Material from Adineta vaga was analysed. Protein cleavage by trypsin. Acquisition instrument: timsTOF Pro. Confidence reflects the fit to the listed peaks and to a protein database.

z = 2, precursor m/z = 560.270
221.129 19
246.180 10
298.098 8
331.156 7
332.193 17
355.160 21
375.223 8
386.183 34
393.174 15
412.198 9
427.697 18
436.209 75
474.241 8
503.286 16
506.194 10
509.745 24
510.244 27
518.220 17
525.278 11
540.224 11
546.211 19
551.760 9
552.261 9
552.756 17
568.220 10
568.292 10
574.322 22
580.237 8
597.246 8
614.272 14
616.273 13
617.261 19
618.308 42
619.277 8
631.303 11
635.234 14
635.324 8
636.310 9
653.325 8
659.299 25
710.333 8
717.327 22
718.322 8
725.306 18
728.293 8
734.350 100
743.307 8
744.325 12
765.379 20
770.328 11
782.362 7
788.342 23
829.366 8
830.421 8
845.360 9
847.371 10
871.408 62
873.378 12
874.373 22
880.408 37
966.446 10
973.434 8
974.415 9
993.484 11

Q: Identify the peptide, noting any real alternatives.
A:
#1 TFHC[Carbamidomethyl]LEGQK (99%)

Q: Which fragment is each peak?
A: y(3) +GQK at 332.193; y(5) +LE at 574.322; y(6) +C[Carbamidomethyl] at 734.350; y(7) +H at 871.408; y(7)^2 at 436.209; y(8)^2 +F at 509.745; b(3) +TFH at 386.183; b(4) +C[Carbamidomethyl] at 546.211; b(5) +L at 659.299; b(6) +E at 788.342; b(7) +G at 845.360; y(6)-NH3 at 717.327; y(7)-NH3^2 at 427.697; b(6)-H2O at 770.328; a(2) at 221.129; a(4) at 518.220; a(5) at 631.303; parent-NH3^2 at 551.760; internal-HC[Carbamidomethyl] at 298.098; internal-HC[Carbamidomethyl]LE at 540.224; y(8)^2+i at 510.244; parent-NH3^2+i at 552.261

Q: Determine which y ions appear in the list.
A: y3, y5, y6, y7 and y8.

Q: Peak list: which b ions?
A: b3, b4, b5, b6 and b7.